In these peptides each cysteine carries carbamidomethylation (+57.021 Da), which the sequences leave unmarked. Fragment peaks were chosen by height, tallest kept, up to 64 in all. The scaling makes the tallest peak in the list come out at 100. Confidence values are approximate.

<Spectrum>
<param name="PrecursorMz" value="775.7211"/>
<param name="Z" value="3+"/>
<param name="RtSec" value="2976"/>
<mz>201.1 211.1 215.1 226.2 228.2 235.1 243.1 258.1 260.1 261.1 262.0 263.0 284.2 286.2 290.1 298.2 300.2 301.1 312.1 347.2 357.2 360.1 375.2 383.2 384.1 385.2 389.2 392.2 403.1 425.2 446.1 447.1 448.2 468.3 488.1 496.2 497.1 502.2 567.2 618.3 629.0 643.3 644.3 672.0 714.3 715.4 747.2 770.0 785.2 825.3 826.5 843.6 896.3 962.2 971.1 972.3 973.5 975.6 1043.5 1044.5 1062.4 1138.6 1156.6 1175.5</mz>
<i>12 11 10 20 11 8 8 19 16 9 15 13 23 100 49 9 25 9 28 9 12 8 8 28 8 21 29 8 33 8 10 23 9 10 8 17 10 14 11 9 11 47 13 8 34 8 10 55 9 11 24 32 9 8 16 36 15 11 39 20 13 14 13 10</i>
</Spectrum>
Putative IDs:
* GEVVCELPVDALAEEAPVYHK (confident, 99%)
Mods: only the fixed ones
Calculated monoisotopic mass: 2324.1358 Da
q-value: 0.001
Source protein: Phosphoribosylformylglycinamidine synthase subunit PurL (purL, P12042)
Measured neutral mass: 2324.141 Da
Fragment matches: 258.1: a3, 284.2: y2, 286.2: b3, 357.2: a4, 385.2: b4, 447.1: y3, 448.2: y3 M+1, 643.3: y5, 644.3: y5 M+1, 672.0: y12^2+, 714.3: y6, 715.4: y6 M+1, 826.5: y15^2+, 971.1: y17^2+, 972.3: y8, 973.5: y8 M+1, 1043.5: y9, 1044.5: y9 M+1, 1156.6: y10

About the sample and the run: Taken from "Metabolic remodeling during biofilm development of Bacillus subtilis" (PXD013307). The sample was prepared from Bacillus subtilis subsp. subtilis NCIB 3610 = ATCC 6051 = DSM 10. Sample details: strain: NCIB 3610; material: pellicle biofilm cells; time: 28 h. Protease used: trypsin. The data were collected using HCD fragmentation. Fragment tolerance: 0.5 m/z.